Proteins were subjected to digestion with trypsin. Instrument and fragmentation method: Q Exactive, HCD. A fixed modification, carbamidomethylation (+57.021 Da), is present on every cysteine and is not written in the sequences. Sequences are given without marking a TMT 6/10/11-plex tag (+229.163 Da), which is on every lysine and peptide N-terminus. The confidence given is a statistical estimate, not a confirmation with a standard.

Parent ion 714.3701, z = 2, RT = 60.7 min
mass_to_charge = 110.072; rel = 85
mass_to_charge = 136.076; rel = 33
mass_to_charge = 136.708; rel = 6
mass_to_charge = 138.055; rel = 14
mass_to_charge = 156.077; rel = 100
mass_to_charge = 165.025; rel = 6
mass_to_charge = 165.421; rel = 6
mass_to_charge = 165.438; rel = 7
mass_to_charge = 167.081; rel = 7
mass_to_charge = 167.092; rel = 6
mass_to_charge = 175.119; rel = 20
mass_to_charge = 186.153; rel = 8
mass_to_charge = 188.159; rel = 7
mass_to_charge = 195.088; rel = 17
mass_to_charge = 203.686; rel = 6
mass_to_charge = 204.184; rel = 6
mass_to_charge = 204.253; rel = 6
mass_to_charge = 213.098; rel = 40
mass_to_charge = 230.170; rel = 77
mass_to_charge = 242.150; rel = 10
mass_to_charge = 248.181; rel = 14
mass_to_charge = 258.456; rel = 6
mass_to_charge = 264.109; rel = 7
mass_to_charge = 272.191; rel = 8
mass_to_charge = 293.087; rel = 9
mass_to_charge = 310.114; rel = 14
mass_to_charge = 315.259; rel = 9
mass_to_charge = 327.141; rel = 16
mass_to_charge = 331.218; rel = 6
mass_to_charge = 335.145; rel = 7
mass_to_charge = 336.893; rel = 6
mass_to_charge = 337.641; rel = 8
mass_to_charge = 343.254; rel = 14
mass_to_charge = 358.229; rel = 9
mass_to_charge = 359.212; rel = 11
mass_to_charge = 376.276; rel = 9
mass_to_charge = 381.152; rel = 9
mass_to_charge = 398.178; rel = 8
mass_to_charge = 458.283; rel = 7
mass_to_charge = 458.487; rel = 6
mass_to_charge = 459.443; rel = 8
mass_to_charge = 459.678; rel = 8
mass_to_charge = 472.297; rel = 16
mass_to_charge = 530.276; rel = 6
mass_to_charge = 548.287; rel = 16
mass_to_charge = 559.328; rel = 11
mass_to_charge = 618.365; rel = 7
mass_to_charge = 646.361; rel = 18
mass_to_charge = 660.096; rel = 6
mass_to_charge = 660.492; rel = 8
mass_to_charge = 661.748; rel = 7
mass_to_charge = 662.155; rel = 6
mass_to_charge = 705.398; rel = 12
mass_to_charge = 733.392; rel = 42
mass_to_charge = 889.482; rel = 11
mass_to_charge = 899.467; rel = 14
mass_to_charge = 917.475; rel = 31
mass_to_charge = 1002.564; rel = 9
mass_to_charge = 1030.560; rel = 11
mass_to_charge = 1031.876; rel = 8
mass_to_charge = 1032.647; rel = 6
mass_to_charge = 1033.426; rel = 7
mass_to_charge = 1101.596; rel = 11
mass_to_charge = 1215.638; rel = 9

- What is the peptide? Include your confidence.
  IESSSPSLANGH (99%)

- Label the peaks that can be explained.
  {"y1": 156.077, "y2": 213.098, "y3": 327.141, "y4": 398.178, "b1": 343.254, "b2": 472.297, "b3": 559.328, "b4": 646.361, "b5": 733.392, "b7": 917.475, "b8": 1030.560, "b9": 1101.596, "b10": 1215.638, "y2-H2O": 195.088, "y3-NH3": 310.114, "y4-NH3": 381.152, "b7-H2O": 899.467, "a1": 315.259, "a4": 618.365, "a5": 705.398, "a7": 889.482, "a8": 1002.564, "imm(H)": 110.072, "cleaved tag": 230.170}

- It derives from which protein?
  Basement membrane-specific heparan sulfate proteoglycan core protein (Hspg2, E9PZ16), residues 2536 to 2547.

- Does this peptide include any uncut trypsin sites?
  None.